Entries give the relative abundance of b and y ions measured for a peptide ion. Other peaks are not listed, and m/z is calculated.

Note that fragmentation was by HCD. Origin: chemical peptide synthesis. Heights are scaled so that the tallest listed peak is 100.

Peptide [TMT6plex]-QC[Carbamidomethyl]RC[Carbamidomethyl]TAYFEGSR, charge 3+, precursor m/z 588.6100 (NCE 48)
120.081 77 immonium F
175.119 100 y_1
262.151 10 y_2
319.172 54 y_3
337.684 11 b_3 2+
358.229 43 b_1
417.699 3 b_4 2+
448.215 16 y_4
468.223 11 b_5 2+
503.742 26 b_6 2+
518.259 20 b_2
585.273 17 b_7 2+
595.283 24 y_5
658.807 4 b_8 2+
758.347 23 y_6
829.384 14 y_7
930.432 9 y_8
1006.476 3 b_6

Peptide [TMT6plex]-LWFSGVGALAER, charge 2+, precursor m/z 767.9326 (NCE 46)
175.119 96 y_1
304.162 8 y_2
343.254 100 b_1
375.199 11 y_3
488.283 8 y_4
529.334 40 b_2
559.320 5 y_5
616.341 11 y_6
676.402 21 b_3
715.410 4 y_7
763.434 16 b_4
772.431 11 y_8
820.456 49 b_5
859.463 15 y_9
919.524 10 b_6
976.545 28 b_7
1006.532 13 y_10
1047.583 8 b_8
1192.611 11 y_11
1360.746 2 b_11

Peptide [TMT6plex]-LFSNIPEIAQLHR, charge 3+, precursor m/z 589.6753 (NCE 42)
175.119 21 y_1
312.178 8 y_2
312.682 1 y_5 2+
343.254 28 b_1
425.262 7 y_3
482.272 3 y_8 2+
490.323 26 b_2
553.320 10 y_4
577.355 35 b_3
624.358 31 y_5
691.398 100 b_4
737.442 27 y_6
804.482 14 b_5
866.484 20 y_7
963.537 50 y_8
1030.577 4 b_7

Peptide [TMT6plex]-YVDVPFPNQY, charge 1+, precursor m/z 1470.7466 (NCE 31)
310.140 3 y_2
393.234 12 b_1
424.183 2 y_3
492.302 8 b_2
521.235 21 y_4
607.329 100 b_3
668.304 4 y_5
706.397 49 b_4
765.357 10 y_6
803.450 14 b_5
864.425 1 y_7
950.518 25 b_6
1161.614 2 b_8
1289.673 2 b_9

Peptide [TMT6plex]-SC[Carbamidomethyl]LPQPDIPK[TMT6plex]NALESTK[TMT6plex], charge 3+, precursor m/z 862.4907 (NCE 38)
317.202 25 b_1
376.276 25 y_1
477.233 90 b_2
477.323 12 y_2
564.355 31 y_3
590.317 100 b_3
674.914 3 y_8 2+
687.370 5 b_4
693.398 18 y_4
723.440 74 y_9 2+
779.982 58 y_10 2+
797.955 5 b_10 2+
806.482 14 y_5
815.428 38 b_5
837.496 1 y_11 2+
854.976 8 b_11 2+
877.519 12 y_6
886.022 33 y_12 2+
890.495 5 b_12 2+
947.037 2 b_13 2+
950.051 2 y_13 2+
991.562 10 y_7
998.578 20 y_14 2+
1011.558 3 b_14 2+
1027.508 37 b_7
1055.120 2 y_15 2+
1105.598 1 b_16 2+
1140.592 10 b_8
1348.820 2 y_8
1445.873 10 y_9

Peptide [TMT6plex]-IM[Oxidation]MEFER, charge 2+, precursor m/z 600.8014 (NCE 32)
175.119 100 y_1
304.162 4 y_2
343.254 31 b_1
451.230 34 y_3
490.290 6 b_2
621.330 7 b_3
711.313 10 y_5
750.373 29 b_4
858.348 9 y_6
897.441 14 b_5
1026.484 25 b_6